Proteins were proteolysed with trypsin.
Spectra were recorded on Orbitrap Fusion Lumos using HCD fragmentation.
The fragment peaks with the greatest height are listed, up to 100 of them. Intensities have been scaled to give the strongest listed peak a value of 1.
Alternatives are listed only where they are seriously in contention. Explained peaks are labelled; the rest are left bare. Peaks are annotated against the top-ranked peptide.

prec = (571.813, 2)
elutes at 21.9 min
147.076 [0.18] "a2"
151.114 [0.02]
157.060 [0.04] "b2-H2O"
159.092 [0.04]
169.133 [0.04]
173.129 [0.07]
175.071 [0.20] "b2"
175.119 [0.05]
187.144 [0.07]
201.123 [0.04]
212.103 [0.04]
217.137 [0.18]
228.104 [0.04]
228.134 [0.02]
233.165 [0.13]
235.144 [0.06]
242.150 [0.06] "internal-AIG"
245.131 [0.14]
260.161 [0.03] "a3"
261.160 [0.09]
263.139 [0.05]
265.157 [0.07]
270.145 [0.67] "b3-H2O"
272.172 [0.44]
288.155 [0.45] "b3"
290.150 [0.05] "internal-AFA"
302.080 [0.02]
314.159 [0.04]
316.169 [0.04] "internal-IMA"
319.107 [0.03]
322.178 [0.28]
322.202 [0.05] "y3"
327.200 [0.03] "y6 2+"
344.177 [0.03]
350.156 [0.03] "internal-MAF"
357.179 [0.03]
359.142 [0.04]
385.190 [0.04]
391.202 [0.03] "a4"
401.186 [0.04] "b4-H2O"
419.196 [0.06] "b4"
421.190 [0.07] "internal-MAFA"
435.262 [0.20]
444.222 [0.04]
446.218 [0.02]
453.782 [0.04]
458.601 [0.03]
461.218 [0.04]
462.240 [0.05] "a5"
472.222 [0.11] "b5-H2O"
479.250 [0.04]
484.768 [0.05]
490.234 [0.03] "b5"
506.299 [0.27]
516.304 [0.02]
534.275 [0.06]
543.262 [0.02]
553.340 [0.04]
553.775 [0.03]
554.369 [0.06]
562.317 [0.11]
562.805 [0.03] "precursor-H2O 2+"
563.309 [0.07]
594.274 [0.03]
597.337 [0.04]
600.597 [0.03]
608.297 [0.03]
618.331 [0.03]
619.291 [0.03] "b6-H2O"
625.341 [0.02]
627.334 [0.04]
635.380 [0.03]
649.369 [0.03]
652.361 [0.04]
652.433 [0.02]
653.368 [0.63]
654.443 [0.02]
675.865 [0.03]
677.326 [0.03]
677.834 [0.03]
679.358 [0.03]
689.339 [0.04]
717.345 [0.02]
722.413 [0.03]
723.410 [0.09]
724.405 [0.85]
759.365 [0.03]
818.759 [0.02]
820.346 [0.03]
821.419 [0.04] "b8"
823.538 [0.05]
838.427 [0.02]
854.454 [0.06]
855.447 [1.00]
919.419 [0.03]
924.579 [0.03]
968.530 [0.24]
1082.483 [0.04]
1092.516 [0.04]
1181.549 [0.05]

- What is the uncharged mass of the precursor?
  1141.611 Da; that is (m/z − 1.00728) times 2.

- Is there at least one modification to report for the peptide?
  Yes, this peptide has a SILAC label on K11.

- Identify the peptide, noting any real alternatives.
  SSIMAFAIGNK[Label:2H(4)] (confidence 0.95)

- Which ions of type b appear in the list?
  b2, b3, b4, b5 and b8.

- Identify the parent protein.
  Collagen alpha-3(VI) chain (COL6A3, P12111), residues 575 to 585.

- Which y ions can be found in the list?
  y3 and y6.

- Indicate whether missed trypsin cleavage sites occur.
  Missed sites: 0.